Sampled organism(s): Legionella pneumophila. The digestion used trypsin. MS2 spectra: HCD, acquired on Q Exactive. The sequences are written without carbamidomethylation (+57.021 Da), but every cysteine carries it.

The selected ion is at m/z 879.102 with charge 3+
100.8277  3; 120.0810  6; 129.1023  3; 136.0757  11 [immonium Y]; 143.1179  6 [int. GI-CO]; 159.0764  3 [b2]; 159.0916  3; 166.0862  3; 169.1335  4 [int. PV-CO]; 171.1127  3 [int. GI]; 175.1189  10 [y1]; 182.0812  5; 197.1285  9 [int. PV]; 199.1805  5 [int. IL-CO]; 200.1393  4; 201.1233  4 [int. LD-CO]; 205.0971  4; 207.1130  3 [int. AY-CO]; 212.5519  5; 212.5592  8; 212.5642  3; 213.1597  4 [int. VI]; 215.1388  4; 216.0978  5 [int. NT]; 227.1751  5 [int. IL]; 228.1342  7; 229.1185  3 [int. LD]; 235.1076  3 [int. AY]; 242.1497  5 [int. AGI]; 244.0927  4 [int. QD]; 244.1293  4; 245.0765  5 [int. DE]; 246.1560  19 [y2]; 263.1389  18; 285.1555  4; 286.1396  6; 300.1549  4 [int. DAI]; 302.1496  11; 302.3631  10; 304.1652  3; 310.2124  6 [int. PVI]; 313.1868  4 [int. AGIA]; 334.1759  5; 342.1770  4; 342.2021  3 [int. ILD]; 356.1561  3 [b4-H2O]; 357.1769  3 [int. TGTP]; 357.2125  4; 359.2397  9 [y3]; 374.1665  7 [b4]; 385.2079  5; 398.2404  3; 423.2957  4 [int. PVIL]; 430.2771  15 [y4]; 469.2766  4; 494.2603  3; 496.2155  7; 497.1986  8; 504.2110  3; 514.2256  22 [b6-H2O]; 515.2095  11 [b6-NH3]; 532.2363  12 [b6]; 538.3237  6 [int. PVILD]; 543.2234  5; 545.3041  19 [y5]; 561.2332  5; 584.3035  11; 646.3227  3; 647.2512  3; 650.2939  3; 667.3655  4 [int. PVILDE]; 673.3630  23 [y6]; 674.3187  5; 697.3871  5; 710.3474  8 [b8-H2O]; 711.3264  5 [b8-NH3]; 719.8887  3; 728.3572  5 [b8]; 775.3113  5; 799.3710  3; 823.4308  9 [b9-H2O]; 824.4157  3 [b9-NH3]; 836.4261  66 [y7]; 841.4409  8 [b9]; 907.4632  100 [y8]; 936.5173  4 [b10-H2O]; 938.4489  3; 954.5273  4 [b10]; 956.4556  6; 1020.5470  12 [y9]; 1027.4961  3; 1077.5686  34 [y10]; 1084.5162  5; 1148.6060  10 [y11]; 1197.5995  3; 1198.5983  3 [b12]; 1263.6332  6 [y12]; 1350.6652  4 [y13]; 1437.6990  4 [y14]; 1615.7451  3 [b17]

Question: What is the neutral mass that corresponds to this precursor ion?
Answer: 2634.284 Da, the result of (m/z minus 1.00728) times 3.

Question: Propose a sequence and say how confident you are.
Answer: ASNTGTPVILDESSDAGIAYQDAIAR, 99%

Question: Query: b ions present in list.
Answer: b2, b4, b6, b8, b9, b10, b12 and b17.

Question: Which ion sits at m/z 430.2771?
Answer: The ion y4 accounts for m/z 430.2771: the last 4 residues (AIAR), charge 1+.

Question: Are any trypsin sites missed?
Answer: No, none.

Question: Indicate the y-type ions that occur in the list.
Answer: y1, y2, y3, y4, y5, y6, y7, y8, y9, y10, y11, y12, y13 and y14.